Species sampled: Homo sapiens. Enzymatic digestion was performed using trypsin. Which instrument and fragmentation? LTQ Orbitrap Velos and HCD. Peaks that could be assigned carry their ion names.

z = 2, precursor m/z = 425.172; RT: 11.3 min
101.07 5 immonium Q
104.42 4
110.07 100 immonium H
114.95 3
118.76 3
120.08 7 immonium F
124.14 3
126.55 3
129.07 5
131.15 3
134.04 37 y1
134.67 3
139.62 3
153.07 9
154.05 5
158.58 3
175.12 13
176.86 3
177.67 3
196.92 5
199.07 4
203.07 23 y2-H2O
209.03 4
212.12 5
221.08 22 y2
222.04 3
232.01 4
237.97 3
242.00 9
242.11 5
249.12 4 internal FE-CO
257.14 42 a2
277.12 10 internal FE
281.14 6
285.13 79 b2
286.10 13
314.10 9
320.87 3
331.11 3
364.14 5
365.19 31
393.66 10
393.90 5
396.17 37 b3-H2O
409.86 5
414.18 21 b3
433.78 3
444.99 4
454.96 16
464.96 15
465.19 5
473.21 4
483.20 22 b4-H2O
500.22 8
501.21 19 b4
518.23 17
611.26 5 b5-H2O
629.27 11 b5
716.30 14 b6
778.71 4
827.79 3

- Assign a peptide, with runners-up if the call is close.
  - HFESQSD (confidence 0.95)

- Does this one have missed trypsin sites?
  Count: 0.

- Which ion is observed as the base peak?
  That peak, m/z 110.07, is immonium H: the immonium ion of histidine.